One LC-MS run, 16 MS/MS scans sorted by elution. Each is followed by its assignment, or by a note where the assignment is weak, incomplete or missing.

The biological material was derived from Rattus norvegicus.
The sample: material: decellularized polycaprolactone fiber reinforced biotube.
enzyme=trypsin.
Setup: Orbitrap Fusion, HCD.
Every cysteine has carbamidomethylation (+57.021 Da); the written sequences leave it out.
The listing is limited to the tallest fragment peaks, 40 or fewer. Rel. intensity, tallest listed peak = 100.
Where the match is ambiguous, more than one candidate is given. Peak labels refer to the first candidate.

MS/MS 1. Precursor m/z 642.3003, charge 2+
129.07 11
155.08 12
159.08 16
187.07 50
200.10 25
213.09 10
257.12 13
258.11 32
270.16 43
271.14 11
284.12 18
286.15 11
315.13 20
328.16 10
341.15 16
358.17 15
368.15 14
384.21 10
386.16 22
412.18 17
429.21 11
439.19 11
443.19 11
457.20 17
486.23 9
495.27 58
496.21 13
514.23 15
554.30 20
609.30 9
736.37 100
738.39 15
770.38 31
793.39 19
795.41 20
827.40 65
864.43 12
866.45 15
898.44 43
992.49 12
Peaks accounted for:
- 770.38: y8
- 827.40: y9 +G
- 898.44: y10 +A
- 187.07: b2 +GE
- 258.11: b3 +A
- 315.13: b4 +G
- 386.16: b5 +A
- 457.20: b6 +A
- 514.23: b7 +G
- 270.16: y2-H2O
- 271.14: y2-NH3
- 328.16: y3-NH3
- 368.15: b5-H2O
- 439.19: b6-H2O
- 496.21: b7-H2O
- 159.08: a2
- 358.17: a5
- 429.21: a6
- 486.23: a7
- 129.07: AG internal
- 155.08: GP internal
- 200.10: AGA internal
- 257.12: GAAG internal
Possible sequences:
#1 GEAGAAGP(ox)SGPAGP(ox)R, 0.20
#2 GEAGAAGPSGP(ox)AGP(ox)R, 0.20
The site of the modification is ambiguous.

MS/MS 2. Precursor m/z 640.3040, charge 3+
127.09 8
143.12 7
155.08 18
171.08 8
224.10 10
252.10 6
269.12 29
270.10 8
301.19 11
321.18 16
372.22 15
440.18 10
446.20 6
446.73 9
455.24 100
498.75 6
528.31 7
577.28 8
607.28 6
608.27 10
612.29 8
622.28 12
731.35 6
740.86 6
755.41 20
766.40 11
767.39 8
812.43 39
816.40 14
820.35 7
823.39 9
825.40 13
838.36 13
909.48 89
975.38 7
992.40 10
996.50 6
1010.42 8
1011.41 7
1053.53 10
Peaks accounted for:
- 301.19: y3 +GPK
- 372.22: y4 +A
- 528.31: y6 +GV
- 321.18: y7++ +P(ox)
- 755.41: y8 +N
- 812.43: y9 +G
- 909.48: y10 +P
- 455.24: y10++
- 498.75: y11++ +S
- 1053.53: y12 +G
- 825.40: y19++
- 440.18: b5
- 608.27: b7 +PA
- 1010.42: b12
- 446.73: y10-NH3++
- 731.35: y17-H2O++
- 816.40: y19-H2O++
- 252.10: b3-H2O
- 992.40: b12-H2O
- 127.09: GP-CO internal
- 155.08: GP internal
- 171.08: P(ox)G internal
- 269.12: PGN internal
Possible sequences:
#1 DGPP(ox)GPAGNSGSPGNP(ox)GVAGPK, 0.70

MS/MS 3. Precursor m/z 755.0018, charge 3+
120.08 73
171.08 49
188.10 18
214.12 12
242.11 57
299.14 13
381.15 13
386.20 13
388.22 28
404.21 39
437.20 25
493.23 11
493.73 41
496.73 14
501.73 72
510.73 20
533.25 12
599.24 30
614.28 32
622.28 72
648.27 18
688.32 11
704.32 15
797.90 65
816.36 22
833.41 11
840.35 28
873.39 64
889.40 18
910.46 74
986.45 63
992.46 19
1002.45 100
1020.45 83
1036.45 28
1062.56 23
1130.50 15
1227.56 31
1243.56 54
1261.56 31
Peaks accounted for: no ion series assigned
Possible sequences: none found

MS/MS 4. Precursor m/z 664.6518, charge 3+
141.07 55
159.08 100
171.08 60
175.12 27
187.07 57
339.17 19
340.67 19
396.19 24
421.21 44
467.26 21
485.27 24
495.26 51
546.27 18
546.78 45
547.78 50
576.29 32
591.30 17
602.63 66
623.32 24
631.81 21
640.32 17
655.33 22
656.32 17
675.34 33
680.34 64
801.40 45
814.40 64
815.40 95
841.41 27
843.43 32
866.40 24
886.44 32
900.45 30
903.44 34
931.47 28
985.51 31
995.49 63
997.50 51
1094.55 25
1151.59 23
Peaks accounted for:
- 175.12: y1 +R
- 675.34: y6
- 843.43: y8 +PA
- 900.45: y9 +G
- 656.32: y13++
- 903.44: y19++
- 602.63: y19+++
- 187.07: b2 +GE
- 866.40: b10
- 995.49: y10-H2O
- 159.08: a2
- 339.17: P(ox)GPA internal
- 396.19: P(ox)GPAG internal
- 495.26: P(ox)GPAGV internal
Possible sequences:
#1 GEP(ox)GPAGVQGP(ox)P(ox)GPAGEEGKR, 0.35

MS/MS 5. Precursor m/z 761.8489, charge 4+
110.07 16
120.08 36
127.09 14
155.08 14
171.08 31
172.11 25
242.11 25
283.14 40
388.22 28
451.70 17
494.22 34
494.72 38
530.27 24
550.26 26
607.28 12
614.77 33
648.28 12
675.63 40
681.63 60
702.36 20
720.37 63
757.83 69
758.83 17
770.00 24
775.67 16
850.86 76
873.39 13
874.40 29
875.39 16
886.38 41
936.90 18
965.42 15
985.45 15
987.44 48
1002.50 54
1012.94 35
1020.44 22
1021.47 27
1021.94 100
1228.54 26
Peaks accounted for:
- 530.27: y5
- 451.70: y9++
- 757.83: y15++
- 850.86: y17++ +GE
- 886.38: y18++ +A
- 936.90: y19++ +T
- 965.42: y20++ +G
- 1021.94: y21++ +P(ox)
- 681.63: y21+++
- 775.67: y24+++ +PGQ
- 155.08: b2 +GP
- 550.26: b6
- 607.28: b7 +G
- 720.37: b8 +L
- 1002.50: b11 +PGQ
- 1012.94: y21-H2O++
- 702.36: b8-H2O
- 127.09: a2
- 171.08: P(ox)G internal
- 242.11: QP(ox) internal
- 283.14: GPQ internal
Possible sequences:
#1 GPP(ox)GPQGLPGQP(ox)GTAGEP(ox)GRDGNP(ox)GSDGQP(ox)GR, 0.35

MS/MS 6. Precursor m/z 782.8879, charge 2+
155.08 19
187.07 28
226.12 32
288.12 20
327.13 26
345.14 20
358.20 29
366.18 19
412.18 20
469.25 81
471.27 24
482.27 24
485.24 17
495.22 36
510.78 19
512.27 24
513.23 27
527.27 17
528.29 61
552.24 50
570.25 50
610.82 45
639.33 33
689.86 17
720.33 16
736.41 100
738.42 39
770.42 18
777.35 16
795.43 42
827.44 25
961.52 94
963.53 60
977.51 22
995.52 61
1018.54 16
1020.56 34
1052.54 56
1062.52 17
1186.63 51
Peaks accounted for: no ion series assigned
Possible sequences: no peptide assigned

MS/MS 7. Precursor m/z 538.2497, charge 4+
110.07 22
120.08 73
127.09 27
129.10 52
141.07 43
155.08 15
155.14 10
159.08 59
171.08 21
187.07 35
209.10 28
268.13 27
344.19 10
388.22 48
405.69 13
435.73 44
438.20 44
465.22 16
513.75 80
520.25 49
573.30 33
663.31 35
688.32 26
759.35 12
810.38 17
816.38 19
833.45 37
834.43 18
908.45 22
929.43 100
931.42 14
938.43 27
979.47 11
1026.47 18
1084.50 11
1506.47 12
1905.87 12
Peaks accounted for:
- 388.22: y4
- 573.30: y6 +GQ
- 688.32: y7 +D
- 816.38: y9 +GA
- 929.43: y10 +P(ox)
- 465.22: y10++
- 1026.47: y11 +P
- 513.75: y11++
- 187.07: b2 +GE
- 129.10: y1-H2O
- 159.08: a2
- 127.09: GP-CO internal
- 155.08: GP internal
- 171.08: P(ox)G internal
- 268.13: P(ox)GP internal
- 438.20: P(ox)GPP(ox)G internal
- 120.08: imm F
Possible sequences:
#1 GEP(ox)GPP(ox)GPAGFAGPP(ox)GADGQP(ox)GAK, 0.25

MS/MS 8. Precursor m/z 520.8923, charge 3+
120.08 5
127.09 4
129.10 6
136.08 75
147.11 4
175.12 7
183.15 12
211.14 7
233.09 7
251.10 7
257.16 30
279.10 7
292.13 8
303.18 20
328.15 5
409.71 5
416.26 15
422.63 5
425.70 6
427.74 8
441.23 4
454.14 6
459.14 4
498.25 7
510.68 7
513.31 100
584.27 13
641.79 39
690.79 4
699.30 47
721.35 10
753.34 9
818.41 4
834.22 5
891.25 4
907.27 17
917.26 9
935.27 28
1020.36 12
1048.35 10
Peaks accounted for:
- 175.12: y1 +R
- 303.18: y3 +AG
- 416.26: y4 +I
- 513.31: y5 +P
- 257.16: y5++
- 584.27: y10++
- 641.79: y11++ +D
- 699.30: y12++ +D
- 279.10: b2 +YD
- 834.22: b6
- 935.27: b7 +T
- 1048.35: b8 +L
- 690.79: y12-NH3++
- 917.26: b7-H2O
- 251.10: a2
- 907.27: a7
- 1020.36: a8
- 183.15: LP-CO internal
- 211.14: LP internal
- 136.08: imm Y
Possible sequences:
#1 YDDEECTLPIAGR and a sodium ion in place of a proton (+21.982 Da), position not fixed by the fragments, 0.90

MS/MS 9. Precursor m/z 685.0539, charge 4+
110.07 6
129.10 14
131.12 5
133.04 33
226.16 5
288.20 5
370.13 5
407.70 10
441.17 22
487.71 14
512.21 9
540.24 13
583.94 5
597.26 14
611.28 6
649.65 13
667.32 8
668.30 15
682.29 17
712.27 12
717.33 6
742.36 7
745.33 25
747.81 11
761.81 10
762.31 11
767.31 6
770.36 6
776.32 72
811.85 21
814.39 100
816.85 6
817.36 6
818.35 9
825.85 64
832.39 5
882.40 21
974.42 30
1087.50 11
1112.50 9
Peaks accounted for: no ion series assigned
Possible sequences: no peptide assigned

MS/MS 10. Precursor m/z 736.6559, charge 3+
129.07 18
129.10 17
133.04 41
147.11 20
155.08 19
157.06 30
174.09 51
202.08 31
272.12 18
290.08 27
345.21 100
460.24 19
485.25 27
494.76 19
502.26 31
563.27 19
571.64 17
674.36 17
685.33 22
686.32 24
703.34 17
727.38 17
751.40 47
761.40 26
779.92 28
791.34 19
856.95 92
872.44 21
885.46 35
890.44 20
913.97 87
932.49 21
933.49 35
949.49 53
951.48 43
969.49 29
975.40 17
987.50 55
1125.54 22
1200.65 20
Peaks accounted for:
- 147.11: y1 +K
- 345.21: y3 +PT
- 460.24: y4 +D
- 674.36: y6 +TL
- 761.40: y7 +S
- 890.44: y8 +E
- 987.50: y9 +P
- 202.08: b2 +NS
- 703.34: b7
- 129.10: y1-H2O
- 872.44: y8-H2O
- 969.49: y9-H2O
- 485.25: y9-H2O++
- 685.33: b7-H2O
- 686.32: b7-NH3
- 975.40: b9-NH3
- 174.09: a2
- 502.26: PGSFI internal
- 133.04: imm C(cam)
Possible sequences:
#1 NSPGSFICECS(-h2o)PESTLDPTK, 0.15
#2 NSPGSFICE(-h2o)CSPESTLDPTK, 0.10
#3 NSPGS(-h2o)FICECSPESTLDPTK, 0.10
The site of the modification is ambiguous.

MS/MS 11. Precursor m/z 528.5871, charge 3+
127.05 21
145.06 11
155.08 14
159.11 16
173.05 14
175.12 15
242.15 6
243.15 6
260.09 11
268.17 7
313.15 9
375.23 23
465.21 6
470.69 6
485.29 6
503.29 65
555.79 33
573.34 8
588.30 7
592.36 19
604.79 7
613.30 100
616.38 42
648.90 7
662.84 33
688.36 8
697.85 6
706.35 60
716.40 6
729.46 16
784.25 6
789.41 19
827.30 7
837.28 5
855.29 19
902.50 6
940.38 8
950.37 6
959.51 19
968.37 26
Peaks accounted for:
- 175.12: y1 +R
- 375.23: y3 +SI
- 503.29: y4 +Q
- 616.38: y5 +I
- 729.46: y6 +L
- 613.30: y10++
- 662.84: y11++ +V
- 706.35: y12++ +S
- 173.05: b2 +GD
- 260.09: b3 +S
- 784.25: b7
- 855.29: b8 +A
- 968.37: b9 +L
- 243.15: y4-H2O++
- 604.79: y10-NH3++
- 837.28: b8-H2O
- 950.37: b9-H2O
- 145.06: a2
- 827.30: a8
- 940.38: a9
- 242.15: IQ internal
Possible sequences:
#1 GDSVDQCALIQSIR and a sodium ion in place of a proton (+21.982 Da), position not fixed by the fragments, 0.90

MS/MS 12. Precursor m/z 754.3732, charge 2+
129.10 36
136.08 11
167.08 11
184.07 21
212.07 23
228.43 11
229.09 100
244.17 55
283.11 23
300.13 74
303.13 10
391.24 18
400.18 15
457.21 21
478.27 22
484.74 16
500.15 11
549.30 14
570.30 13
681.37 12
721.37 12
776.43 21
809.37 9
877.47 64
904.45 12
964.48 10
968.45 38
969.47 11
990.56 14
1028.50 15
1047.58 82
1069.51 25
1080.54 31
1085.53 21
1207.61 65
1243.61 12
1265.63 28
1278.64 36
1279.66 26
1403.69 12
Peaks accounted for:
- 244.17: y2 +PK
- 391.24: y3 +F
- 478.27: y4 +S
- 549.30: y5 +A
- 776.43: y7 +NL
- 877.47: y8 +T
- 990.56: y9 +I
- 1047.58: y10 +G
- 1207.61: y11 +C
- 1278.64: y12 +A
- 229.09: b2 +NN
- 300.13: b3 +A
- 129.10: y1-H2O
- 212.07: b2-NH3
- 283.11: b3-NH3
- 500.15: b5-NH3
Possible sequences:
#1 NNACGITNLASFPK as its M+1 isotope, 0.99

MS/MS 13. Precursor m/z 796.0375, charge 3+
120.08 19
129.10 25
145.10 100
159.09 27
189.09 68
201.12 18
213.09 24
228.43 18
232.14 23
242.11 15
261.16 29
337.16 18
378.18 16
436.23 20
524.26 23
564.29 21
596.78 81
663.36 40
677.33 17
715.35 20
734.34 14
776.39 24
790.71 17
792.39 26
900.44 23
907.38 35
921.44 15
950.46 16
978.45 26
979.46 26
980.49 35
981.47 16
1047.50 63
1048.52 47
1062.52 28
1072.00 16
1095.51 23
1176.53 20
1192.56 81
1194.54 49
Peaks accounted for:
- 261.16: y3 +GGK
- 776.39: y7
- 980.49: y9 +GF
- 1095.51: y10 +D
- 1192.56: y11 +P
- 596.78: y11++
- 337.16: b3 +AQH
- 436.23: b4 +V
- 564.29: b5 +Q
- 663.36: b6 +V
- 792.39: b7 +E
- 921.44: b8 +E
- 978.45: b9 +G
- 1194.54: b11 +SE
- 129.10: y1-H2O
- 1047.50: b10-H2O
- 1176.53: b11-H2O
- 213.09: PD internal
- 120.08: imm F
- 159.09: imm W
Possible sequences:
#1 AQHVQVEEGSEPDGFW(ox)EALGGK, 0.70

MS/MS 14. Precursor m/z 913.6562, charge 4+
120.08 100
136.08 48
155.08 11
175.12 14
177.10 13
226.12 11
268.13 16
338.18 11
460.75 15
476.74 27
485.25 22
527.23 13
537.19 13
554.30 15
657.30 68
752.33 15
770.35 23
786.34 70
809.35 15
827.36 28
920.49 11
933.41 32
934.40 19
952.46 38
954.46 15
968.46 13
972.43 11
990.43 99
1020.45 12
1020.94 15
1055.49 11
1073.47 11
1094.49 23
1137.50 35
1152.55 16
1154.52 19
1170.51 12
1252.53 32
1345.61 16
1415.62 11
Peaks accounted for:
- 175.12: y1 +R
- 338.18: y2 +Y
- 485.25: y3 +F
- 657.30: y5 +GD
- 786.34: y6 +E
- 933.41: y7 +F
- 990.43: y8 +G
- 1137.50: y9 +F
- 1252.53: y10 +D
- 1020.45: y19++
- 770.35: b9
- 827.36: b10 +G
- 1094.49: b13 +PP(ox)G
- 1345.61: b16 +PPG
- 972.43: y8-H2O
- 527.23: b6-H2O
- 752.33: b9-H2O
- 809.35: b10-H2O
- 155.08: GP internal
- 226.12: GPA internal
- 268.13: GPP(ox) internal
- 120.08: imm F
- 136.08: imm Y
Possible sequences:
#1 GSQGSQGPAGPP(ox)GPPGPP(ox)GPP(ox)GVSGGGYDFGFEGDFYR, 0.20
#2 GSQGSQGPAGPP(ox)GPP(ox)GPPGPP(ox)GVSGGGYDFGFEGDFYR, 0.05
The site of the modification is ambiguous.

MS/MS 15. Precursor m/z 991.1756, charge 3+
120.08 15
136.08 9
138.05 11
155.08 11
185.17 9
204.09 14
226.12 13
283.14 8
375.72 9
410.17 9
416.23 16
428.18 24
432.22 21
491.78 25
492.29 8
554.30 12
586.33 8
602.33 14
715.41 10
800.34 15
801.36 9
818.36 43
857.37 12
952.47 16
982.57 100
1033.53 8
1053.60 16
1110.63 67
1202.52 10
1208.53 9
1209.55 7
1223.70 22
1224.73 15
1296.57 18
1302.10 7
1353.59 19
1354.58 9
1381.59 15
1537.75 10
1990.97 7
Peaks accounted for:
- 432.22: y4
- 602.33: y6 +GL
- 715.41: y7 +L
- 982.57: y10 +PGI
- 491.78: y10++
- 1053.60: y11 +A
- 1110.63: y12 +G
- 1223.70: y13 +L
- 155.08: b2 +GP
- 428.18: b5 +SGE
- 800.34: b9
- 857.37: b10 +G
- 1296.57: b15
- 1353.59: b16 +G
- 410.17: b5-H2O
- 226.12: PQ internal
- 283.14: GPQ internal
Possible sequences:
#1 GPSGEP(ox)GTTGPP(ox)GTAGPQGLLGAPGILGLP(ox)GSR, 0.35

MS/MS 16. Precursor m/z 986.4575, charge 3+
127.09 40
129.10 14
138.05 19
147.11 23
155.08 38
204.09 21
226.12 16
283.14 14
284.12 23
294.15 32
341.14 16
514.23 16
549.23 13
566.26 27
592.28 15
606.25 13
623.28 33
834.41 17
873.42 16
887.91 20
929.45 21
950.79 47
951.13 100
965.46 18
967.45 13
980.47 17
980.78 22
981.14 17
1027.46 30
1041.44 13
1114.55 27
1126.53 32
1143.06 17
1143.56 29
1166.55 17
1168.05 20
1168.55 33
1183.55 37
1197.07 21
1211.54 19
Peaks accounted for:
- 147.11: y1 +K
- 294.15: y2 +M(ox)
- 887.91: y15++
- 1168.05: y21++
- 967.45: y27+++
- 155.08: b2 +GP
- 284.12: b3 +E
- 341.14: b4 +G
- 566.26: b6 +PQ
- 623.28: b7 +G
- 1027.46: b11
- 514.23: b11++
- 1126.53: b12 +V
- 1183.55: b13 +G
- 592.28: b13++
- 129.10: y1-H2O
- 549.23: b6-NH3
- 606.25: b7-NH3
- 127.09: a2
- 980.78: precursor-NH3+++
- 226.12: PQ internal
- 283.14: GPQ internal
- 1168.55: y21++ isotope
Possible sequences:
#1 GPEGPQGPP(ox)GHVGPP(ox)GP(ox)DECEILDIIM(ox)K, 0.15
#2 GPEGPQGPP(ox)GHVGP(ox)P(ox)GPDECEILDIIM(ox)K, 0.15
The site of the modification is ambiguous.